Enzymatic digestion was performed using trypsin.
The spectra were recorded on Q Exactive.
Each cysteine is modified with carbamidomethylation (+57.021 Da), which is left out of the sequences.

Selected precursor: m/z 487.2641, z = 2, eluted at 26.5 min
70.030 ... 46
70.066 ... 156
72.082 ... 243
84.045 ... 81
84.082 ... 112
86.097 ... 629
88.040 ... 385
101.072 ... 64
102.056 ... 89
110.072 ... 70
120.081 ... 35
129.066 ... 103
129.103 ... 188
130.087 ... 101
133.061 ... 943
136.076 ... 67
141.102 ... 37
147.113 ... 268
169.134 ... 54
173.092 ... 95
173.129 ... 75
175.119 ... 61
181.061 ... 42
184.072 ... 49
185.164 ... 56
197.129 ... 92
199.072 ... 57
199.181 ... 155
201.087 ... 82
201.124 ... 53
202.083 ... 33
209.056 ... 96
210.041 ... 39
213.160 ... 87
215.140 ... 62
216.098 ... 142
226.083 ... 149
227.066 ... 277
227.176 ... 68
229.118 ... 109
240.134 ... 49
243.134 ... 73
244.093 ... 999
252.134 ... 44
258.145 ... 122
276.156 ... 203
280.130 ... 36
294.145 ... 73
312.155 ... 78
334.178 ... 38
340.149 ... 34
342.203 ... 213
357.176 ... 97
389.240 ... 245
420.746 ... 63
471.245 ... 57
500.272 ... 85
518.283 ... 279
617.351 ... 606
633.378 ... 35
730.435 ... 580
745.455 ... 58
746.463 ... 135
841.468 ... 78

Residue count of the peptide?
Number of residues: 8.

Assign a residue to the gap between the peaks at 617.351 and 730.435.
For a gap of 113.084, the match is leucine or isoleucine (L/I), with residue mass 113.084.

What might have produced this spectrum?
DQIVELEK (confidence 99%)

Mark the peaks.
  244.093 b2
  86.097 immonium L/I
  617.351 y5
  730.435 y6
  88.040 a1
  518.283 y4
  227.066 b2-NH3
  147.113 y1
  389.240 y3
  72.082 immonium V
  342.203 internal IVE
  276.156 y2
  129.103 y1-H2O
  226.083 b2-H2O
  216.098 a2
  258.145 y2-H2O
  84.082 immonium K-NH3
  229.118 internal VE
  130.087 y1-NH3
  357.176 b3
  102.056 immonium E
  213.160 internal IV
  500.272 y4-H2O
  84.045 immonium E-H2O
  841.468 y7-NH3
  243.134 internal EL
  101.072 immonium Q
  420.746 y7-H2O²⁺
  215.140 internal EL-CO
  471.245 internal VELE
  185.164 internal IV-CO
  201.124 internal VE-CO
  340.149 b3-NH3

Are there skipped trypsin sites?
No missed sites.

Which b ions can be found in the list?
b2 and b3.

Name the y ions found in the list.
y1, y2, y3, y4, y5 and y6.